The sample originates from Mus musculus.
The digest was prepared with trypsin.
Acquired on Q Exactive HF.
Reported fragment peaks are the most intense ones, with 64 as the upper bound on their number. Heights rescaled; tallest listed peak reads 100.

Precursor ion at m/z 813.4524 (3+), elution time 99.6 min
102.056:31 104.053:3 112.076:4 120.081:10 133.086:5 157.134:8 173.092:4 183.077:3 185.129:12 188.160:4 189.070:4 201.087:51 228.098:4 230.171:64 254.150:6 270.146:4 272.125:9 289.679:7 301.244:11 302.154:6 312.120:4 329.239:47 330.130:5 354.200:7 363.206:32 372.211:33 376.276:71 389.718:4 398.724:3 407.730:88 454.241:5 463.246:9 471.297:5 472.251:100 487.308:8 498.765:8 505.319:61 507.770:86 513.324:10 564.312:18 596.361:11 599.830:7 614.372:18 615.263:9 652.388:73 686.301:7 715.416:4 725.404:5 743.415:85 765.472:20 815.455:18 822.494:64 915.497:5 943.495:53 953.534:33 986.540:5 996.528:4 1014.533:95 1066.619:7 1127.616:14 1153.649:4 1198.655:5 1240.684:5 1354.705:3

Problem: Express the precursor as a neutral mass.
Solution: That works out to 2437.335 Da: (m/z − 1.00728) × 3.

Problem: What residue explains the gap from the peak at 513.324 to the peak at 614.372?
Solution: Gap of 101.048 observed, consistent with residue mass 101.048 for threonine (T).

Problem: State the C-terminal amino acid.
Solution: Residue: lysine (K).

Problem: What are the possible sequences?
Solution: (tmt)-VPSTEAEALASSLMGLFEK(tmt)
Confidence: 99%

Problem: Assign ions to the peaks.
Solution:
102.056 → immonium E
104.053 → immonium M
120.081 → immonium F
157.134 → int(AL-CO)
173.092 → int(EA-CO)
183.077 → int(EA-H2O)
185.129 → int(AL)
189.070 → int(MG)
201.087 → int(EA)
230.171 → intact tag
272.125 → int(AEA)
301.244 → a1
302.154 → int(LMG)
312.120 → int(EAE-H2O)
329.239 → b1
330.130 → int(EAE)
376.276 → y1
487.308 → y2-H2O
505.319 → y2
513.324 → b3
596.361 → b4-H2O
614.372 → b4
615.263 → int(PSTEAE)
652.388 → y3
715.416 → a5
725.404 → b5-H2O
743.415 → b5
765.472 → y4
822.494 → y5
915.497 → a7
943.495 → b7
953.534 → y6
986.540 → a8
996.528 → b8-H2O
1014.533 → b8
1066.619 → y7
1127.616 → b9
1153.649 → y8
1198.655 → b10
1240.684 → y9
1354.705 → b12-H2O

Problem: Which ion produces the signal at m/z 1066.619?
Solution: The ion observed at m/z 1066.619 is y7. It represents the last 7 residues (LMGLFEK), charge 1+.